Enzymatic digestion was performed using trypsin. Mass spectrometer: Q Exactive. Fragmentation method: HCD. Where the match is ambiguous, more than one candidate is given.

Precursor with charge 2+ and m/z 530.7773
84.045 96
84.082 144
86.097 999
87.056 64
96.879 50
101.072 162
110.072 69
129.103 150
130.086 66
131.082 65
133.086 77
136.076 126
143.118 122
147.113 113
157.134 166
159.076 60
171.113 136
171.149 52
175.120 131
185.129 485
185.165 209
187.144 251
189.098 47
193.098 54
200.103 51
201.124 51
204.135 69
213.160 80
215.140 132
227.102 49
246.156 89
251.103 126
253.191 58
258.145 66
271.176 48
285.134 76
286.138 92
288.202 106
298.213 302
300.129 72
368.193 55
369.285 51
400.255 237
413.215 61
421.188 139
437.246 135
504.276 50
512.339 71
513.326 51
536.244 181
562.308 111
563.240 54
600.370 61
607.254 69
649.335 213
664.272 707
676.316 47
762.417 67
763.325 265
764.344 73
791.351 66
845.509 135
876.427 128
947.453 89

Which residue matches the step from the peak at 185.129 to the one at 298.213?
The spacing comes out at 113.084. That corresponds to leucine or isoleucine (L/I), residue mass 113.084.

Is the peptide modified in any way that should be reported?
Yes; deamidation on N7 and carbamidomethylation on C9.

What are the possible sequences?
IALVGAN[Deamidated]GC[Carbamidomethyl]GK
P(correct): 0.98

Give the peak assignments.
- imm. K-NH3, 84.08
- imm. L/I, 86.10
- y1-H2O, 129.10
- y1-NH3, 130.09
- y1, 147.11
- a2, 157.13
- b2, 185.13
- LV-CO internal, 185.17
- y2, 204.14
- LV internal, 213.16
- b3, 298.21
- y4, 421.19
- y6, 607.25
- y7, 664.27
- y9, 876.43

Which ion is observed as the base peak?
The signal at m/z 86.097 corresponds to imm. L/I, namely the immonium ion of leucine or isoleucine.

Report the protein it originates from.
Protein GCN20 (GCN20, P43535), residues 561 to 571.